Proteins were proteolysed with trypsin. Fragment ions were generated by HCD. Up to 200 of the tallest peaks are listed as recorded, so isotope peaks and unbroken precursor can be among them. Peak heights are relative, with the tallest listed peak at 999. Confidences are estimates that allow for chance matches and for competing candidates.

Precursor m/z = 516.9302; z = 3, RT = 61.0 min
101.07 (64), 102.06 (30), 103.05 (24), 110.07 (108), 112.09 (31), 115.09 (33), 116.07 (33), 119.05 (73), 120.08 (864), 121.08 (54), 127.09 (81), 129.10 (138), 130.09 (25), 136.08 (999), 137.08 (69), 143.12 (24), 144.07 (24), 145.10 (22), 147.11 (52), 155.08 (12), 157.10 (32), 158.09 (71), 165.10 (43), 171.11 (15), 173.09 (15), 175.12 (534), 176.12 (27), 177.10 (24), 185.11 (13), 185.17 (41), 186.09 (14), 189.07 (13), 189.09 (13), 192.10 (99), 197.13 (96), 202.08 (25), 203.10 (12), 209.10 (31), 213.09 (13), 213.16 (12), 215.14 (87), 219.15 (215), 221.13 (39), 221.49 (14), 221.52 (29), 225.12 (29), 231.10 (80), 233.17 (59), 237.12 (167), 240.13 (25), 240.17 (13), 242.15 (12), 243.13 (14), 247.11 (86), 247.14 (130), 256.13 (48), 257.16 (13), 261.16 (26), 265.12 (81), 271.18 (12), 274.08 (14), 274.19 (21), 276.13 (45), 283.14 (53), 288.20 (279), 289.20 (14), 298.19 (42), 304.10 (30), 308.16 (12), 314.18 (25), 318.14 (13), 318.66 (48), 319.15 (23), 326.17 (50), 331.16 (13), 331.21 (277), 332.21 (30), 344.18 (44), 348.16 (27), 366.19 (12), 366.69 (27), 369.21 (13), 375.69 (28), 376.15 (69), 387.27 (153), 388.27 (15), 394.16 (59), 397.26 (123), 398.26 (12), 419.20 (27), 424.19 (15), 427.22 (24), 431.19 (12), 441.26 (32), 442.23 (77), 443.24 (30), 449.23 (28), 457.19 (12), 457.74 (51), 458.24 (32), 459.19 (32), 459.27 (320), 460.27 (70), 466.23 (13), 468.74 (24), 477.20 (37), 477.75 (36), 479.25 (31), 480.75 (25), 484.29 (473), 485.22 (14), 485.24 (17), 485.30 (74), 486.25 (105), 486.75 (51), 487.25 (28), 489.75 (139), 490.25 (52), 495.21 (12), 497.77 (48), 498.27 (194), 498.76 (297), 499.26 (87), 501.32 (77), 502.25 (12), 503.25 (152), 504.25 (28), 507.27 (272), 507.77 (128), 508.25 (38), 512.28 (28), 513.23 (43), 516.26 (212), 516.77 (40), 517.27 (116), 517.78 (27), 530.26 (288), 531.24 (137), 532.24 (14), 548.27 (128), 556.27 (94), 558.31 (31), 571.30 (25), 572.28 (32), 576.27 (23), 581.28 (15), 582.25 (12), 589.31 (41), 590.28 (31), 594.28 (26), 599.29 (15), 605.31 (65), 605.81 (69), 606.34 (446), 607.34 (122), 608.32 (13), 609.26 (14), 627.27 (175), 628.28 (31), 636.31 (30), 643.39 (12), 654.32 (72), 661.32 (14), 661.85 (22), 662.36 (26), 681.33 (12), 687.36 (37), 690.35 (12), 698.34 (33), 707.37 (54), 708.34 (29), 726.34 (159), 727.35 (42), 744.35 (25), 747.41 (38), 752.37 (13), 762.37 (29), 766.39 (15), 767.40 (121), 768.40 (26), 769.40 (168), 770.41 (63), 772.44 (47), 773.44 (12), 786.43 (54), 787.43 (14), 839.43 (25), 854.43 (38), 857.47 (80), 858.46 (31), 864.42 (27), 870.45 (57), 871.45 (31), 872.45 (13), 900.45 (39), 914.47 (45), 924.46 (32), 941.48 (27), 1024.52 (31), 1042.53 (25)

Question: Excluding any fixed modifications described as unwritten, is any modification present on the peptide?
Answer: None.

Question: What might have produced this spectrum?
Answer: YTEITATYFQGVR
ID confidence: 0.99

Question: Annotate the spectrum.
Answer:
Imm-Y	136.08
Imm-F	120.08
y(1)	175.12
y(5)	606.34
y(4)	459.27
y(3)	331.21
y(6)	769.40
a(2)	237.12
y(5) iso1	607.34
b(2)-H2O	247.11
b(2)	265.12
y(1)-NH3	158.09
y(4) iso1	460.27
Imm-Y iso1	137.08
b(3)-H2O	376.15
Imm-Q	101.07
y(6) iso1	770.41
b(3)	394.16
y(7)	870.45
Imm-F iso1	121.08
internal TEI-H2O	326.17
internal TEI	344.18
y(5)-NH3	589.31
y(4)-H2O	441.26
y(8)-NH3	924.46
Imm-R-NH3	112.09
b(5)-H2O	590.28
y(7) iso1	871.45
y(9)-H2O	1024.52
y(3) iso1	332.21
Imm-E	102.06
b(7)-H2O	762.37
y(1) iso1	176.12
y(8)	941.48
y(9)	1042.53
y(3)-NH3	314.18
y(2)	274.19
b(6)-H2O	661.32
y(7) iso2	872.45
y(2)-NH3	257.16
y(6)-NH3	752.37

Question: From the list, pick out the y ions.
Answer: y1, y2, y3, y4, y5, y6, y7, y8 and y9.

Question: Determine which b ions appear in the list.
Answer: b2 and b3.

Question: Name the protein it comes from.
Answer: Glycogen debranching enzyme (AGL, P35573), residues 512 to 524.